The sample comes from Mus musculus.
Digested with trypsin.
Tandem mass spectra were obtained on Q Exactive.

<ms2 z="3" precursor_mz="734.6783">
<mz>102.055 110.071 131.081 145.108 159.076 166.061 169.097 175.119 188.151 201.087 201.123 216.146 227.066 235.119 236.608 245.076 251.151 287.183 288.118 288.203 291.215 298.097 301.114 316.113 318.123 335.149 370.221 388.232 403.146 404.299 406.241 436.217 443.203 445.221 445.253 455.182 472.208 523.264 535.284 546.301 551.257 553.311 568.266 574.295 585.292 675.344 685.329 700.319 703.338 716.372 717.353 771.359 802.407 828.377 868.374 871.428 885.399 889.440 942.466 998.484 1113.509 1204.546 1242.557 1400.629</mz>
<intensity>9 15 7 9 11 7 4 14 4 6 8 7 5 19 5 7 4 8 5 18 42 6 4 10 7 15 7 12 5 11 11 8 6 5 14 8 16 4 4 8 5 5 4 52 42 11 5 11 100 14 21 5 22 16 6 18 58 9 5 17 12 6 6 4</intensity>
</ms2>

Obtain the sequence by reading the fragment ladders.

Neutral mass 2201.013 Da (precursor m/z 734.6783, 3+).

Series: y; read from: C-terminus; start: water plus a proton (19.018):
y1 175.119: +156.101 = R
y2 335.149: +160.030 = C(+57.02)
y3 472.208: +137.059 = H
y4 585.292: +113.084 = L/I
y5 700.319: +115.027 = D
y6 771.359: +71.040 = A
y7 828.377: +57.018 = G
y8 885.399: +57.022 = G
y9 998.484: +113.085 = L/I
y10 1113.509: +115.025 = D
y11 1242.557: +129.048 = E
y13 1400.629: +158.072 = a gap consistent with A + S, or G + T
Beyond the last y ion, up to the whole peptide (MH+): 801.39 = an unassigned stretch

Starting from a proton (1.007), the b series reads from the N-terminus:
b1 216.146: +215.139 = A with the terminal +144.10
b2 287.183: +71.037 = A
b3 388.232: +101.049 = T
b4 445.253: +57.021 = G
b5 574.295: +129.042 = E
b6 703.338: +129.043 = E
b7 802.407: +99.069 = V
b8 889.440: +87.033 = S
b ion 1204.546: +315.106 = a gap consistent with E + W

From b 889.440, y 1242.557 and the neutral mass: 71.03 = A

[+144.1021]-AATGEEVSAEDLGGADLHC[+57.0215]R, calculated mass 2201.014 Da, is the peptide that was matched. Caveat: nothing in these steps tells L from I.

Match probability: 99%
Labelled peaks:
- 175.119: y1 +R
- 335.149: y2 +C[+57.0215]
- 472.208: y3 +H
- 236.608: y3²⁺
- 585.292: y4 +L
- 700.319: y5 +D
- 771.359: y6 +A
- 828.377: y7 +G
- 885.399: y8 +G
- 443.203: y8²⁺
- 998.484: y9 +L
- 1113.509: y10 +D
- 1242.557: y11 +E
- 1400.629: y13 +SA
- 216.146: b1 +[+144.1021]-A
- 287.183: b2 +A
- 388.232: b3 +T
- 445.253: b4 +G
- 574.295: b5 +E
- 703.338: b6 +E
- 802.407: b7 +V
- 889.440: b8 +S
- 1204.546: b11 +AED
- 318.123: y2-NH3
- 455.182: y3-NH3
- 568.266: y4-NH3
- 868.374: y8-NH3
- 370.221: b3-H2O
- 685.329: b6-H2O
- 871.428: b8-H2O
- 942.466: b9-H2O
- 188.151: a1
- 546.301: a5
- 675.344: a6
- 131.081: internal TG-CO
- 159.076: internal TG
- 201.087: internal AE
- 227.066: internal ED-H2O
- 245.076: internal ED
- 251.151: internal LH
- 288.118: internal TGE
- 298.097: internal HC[+57.0215]
- 301.114: internal GGAD
- 316.113: internal GEE
- 403.146: internal SAED
- 102.055: imm E
- 110.071: imm H
- 145.108: cleaved tag